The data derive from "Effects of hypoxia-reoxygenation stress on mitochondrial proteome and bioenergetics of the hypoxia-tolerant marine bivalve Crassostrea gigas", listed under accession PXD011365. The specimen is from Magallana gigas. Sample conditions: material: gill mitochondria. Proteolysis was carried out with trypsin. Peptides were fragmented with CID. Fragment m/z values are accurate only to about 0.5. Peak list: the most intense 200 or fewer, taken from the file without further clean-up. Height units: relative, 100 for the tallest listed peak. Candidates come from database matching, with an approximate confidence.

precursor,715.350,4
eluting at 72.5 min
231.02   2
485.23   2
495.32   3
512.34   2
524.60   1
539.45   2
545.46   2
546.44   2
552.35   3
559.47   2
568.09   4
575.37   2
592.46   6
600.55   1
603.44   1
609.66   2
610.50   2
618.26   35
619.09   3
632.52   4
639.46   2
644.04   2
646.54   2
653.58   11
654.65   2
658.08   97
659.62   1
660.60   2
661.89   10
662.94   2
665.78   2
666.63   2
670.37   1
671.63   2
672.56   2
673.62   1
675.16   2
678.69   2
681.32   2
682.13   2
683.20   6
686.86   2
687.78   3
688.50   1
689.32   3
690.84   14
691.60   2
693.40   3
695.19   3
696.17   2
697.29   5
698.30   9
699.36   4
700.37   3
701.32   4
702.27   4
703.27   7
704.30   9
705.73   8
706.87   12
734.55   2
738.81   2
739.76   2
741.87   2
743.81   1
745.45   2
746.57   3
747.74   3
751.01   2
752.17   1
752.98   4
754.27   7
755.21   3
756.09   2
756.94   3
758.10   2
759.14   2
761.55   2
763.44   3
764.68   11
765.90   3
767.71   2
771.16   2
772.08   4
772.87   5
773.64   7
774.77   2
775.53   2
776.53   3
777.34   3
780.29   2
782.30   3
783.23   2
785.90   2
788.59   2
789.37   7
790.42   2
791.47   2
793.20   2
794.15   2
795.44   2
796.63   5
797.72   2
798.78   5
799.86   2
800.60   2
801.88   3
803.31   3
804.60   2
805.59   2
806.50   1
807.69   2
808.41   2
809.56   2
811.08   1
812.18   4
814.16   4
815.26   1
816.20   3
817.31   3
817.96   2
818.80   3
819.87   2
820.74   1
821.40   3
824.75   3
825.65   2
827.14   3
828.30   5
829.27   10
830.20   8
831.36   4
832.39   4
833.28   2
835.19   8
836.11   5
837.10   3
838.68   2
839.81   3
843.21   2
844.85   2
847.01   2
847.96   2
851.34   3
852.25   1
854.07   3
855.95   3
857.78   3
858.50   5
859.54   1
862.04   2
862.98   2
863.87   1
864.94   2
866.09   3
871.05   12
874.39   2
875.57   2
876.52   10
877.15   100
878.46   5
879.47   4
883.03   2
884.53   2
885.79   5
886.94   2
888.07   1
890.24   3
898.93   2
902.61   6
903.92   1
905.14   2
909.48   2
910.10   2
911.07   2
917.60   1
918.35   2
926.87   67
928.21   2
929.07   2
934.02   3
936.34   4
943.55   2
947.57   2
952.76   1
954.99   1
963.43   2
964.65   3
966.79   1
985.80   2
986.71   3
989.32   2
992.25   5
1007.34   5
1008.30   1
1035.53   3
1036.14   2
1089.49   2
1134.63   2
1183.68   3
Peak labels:
y13^2+: 764.68
y16^2+ +PVQ: 926.87
y16^3+: 618.26
y17^3+ +M: 661.89
y18^3+ +S: 690.84
y23^3+: 877.15
b8: 876.52
y23-18^3+: 871.05
Candidate: MVPFAGWSMPVQYTEGISESHLHVR, 0.99
Molecular formula: C129H192N34O36S2 | Calculated mass: 2857.3680 Da | Bond coverage: 5 of 24 | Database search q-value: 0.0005 | Observed mass: 2857.371 Da